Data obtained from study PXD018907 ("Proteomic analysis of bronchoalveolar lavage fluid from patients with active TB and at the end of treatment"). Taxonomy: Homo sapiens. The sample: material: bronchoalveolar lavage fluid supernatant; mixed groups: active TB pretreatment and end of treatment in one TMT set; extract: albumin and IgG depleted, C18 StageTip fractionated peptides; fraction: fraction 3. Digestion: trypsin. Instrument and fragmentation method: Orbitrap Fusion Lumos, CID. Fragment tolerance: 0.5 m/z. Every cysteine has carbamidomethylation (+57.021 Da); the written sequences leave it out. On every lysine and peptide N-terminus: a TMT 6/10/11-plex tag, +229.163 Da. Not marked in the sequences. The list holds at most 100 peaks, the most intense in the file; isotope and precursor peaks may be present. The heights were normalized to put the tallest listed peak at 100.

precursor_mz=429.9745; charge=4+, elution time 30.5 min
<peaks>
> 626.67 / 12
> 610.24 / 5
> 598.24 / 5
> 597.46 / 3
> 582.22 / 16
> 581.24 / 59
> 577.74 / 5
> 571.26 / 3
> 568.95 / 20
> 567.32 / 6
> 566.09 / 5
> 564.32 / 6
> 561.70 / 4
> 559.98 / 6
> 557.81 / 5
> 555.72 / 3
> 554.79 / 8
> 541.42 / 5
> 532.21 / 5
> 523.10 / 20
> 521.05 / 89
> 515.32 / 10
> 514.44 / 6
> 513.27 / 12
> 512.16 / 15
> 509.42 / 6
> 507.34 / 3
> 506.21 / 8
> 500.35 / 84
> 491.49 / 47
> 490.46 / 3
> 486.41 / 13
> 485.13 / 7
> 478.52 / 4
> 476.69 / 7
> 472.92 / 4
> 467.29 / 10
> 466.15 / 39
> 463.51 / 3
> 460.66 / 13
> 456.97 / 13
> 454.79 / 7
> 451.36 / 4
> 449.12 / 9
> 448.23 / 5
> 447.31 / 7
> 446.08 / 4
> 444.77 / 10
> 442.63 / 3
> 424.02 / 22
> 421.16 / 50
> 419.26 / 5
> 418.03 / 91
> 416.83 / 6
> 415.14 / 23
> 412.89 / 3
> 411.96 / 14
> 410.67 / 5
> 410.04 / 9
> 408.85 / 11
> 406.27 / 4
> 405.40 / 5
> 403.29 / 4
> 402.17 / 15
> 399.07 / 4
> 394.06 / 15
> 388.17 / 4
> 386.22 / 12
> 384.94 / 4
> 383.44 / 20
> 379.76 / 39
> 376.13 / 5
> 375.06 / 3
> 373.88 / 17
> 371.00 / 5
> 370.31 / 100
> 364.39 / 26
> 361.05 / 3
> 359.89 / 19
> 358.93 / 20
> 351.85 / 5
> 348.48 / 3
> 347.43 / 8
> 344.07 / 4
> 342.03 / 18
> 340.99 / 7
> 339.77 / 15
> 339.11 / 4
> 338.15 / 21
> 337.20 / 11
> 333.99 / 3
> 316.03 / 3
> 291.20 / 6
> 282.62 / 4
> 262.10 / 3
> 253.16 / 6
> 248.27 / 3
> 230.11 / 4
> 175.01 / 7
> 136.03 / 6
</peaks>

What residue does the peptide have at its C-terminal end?
R = arginine.

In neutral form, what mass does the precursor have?
1715.869 Da, found by subtracting 1.00728 from the m/z and multiplying the difference by 4.

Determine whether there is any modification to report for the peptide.
Modifications to report: none.

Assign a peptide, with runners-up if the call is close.
RHLEFSHDQYR (secure)

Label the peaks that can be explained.
- b8^3, 418.03
- b6^2, 500.35
- y4, 581.24
- y3, 466.15
- b7^3, 379.76
- y2, 338.15
- b4^2, 383.44
- b7^2, 568.95
- b2, 523.10
- y4 M+1, 582.22
- b5^2, 456.97
- b8^2, 626.67
- b1, 386.22
- y10^3, 444.77
- y3 M+1, 467.29
- y1, 175.01
- immonium Y, 136.03